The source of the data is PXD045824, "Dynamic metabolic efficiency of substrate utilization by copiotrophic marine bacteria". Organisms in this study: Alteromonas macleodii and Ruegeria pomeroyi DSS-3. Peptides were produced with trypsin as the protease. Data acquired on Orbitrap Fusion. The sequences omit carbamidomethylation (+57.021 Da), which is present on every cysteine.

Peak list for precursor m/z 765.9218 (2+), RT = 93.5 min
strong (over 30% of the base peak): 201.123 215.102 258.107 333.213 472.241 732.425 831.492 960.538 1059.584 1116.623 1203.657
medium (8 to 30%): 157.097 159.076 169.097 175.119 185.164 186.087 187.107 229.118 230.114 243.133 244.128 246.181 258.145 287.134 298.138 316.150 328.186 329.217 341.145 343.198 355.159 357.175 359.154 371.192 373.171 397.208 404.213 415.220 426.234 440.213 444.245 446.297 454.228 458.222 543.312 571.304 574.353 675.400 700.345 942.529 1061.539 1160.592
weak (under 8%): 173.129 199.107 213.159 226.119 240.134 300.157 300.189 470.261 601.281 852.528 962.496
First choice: VDISGVEVGTQISVK
ID confidence: 99%
Modifications: none | Molecular formula: C66H115N17O24 | Theoretical neutral mass: 1529.8301 Da | Explained intensity: 74% | Bond coverage: 12 of 14 | Protein match: Ubiquinol-cytochrome c reductase iron-sulfur subunit (petA, Q5LX56) | Position in protein: 52-66 | Order not fixed by the main ion series: V1-D2, V14-K15
Annotation: 732.425 = y7; 960.538 = y9; 1203.657 = y12; 1116.623 = y11; 215.102 = b2; 831.492 = y8; 201.123 = int IS; 333.213 = y3; 472.241 = b5; 244.128 = int SGV; 373.171 = int DISG; 328.186 = b3; 229.118 = int DI; 446.297 = y4; 942.529 = y9-H2O; 415.220 = b4; 187.107 = a2; 675.400 = y6; 444.245 = a5; 454.228 = b5-H2O; 287.134 = int GTQ; 700.345 = b7; 316.150 = int DIS; 230.114 = int TQ; 343.198 = int TQI; 298.138 = int DIS-H2O; 159.076 = int GT; 543.312 = a6; 574.353 = y5; 157.097 = int GV; 571.304 = b6; 246.181 = y2; 397.208 = b4-H2O; 258.145 = int ISG; 300.189 = a3; 240.134 = int ISG-H2O; 173.129 = int IS-CO; 226.119 = int SGV-H2O